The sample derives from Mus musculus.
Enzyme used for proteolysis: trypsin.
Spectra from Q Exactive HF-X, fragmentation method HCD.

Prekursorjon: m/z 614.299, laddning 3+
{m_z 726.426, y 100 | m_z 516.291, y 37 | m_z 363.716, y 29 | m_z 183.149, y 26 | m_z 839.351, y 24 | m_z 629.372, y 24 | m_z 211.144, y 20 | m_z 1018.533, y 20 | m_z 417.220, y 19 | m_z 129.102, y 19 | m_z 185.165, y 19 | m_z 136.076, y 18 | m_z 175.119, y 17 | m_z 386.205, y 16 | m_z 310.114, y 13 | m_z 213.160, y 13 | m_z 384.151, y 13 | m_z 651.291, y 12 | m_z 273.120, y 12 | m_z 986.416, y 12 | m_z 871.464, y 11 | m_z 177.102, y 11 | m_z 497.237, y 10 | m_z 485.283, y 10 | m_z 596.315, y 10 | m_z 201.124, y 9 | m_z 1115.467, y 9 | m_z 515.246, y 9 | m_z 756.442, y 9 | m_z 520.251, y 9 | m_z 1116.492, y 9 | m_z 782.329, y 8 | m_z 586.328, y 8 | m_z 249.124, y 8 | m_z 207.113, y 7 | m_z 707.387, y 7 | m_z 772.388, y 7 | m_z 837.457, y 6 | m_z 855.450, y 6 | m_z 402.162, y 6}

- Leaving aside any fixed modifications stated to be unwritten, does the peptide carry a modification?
  Negative.

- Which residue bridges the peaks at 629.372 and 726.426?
  The gap comes to 97.054. The residue that fits is proline (P), residue mass 97.053.

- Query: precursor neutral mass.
  1839.875 Da, from (m/z − 1.00728) × 3.

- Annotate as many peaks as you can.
  175.119 -> y1 | 183.149 -> int. PI-CO | 185.165 -> int. LV-CO | 211.144 -> int. PI | 213.160 -> int. LV | 310.114 -> b3 | 363.716 -> y6(2+) | 417.220 -> y3 | 516.291 -> y4 | 520.251 -> b5 | 629.372 -> y5 | 651.291 -> b6 | 726.426 -> y6 | 782.329 -> b7 | 837.457 -> y7-H2O | 839.351 -> b8 | 986.416 -> b9 | 1115.467 -> b10

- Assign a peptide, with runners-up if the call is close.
  GDHPIMMGFEPLVNQR
Posterior probability: 0.99
Next best: none in contention

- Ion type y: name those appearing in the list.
  y1, y3, y4, y5 and y6.

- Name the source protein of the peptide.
  N-alpha-acetyltransferase 35, NatC auxiliary subunit (Naa35, Q6PHQ8), residues 292 to 307.

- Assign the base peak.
  m/z 726.426 = y6; the last 6 residues (PLVNQR), charge 1+.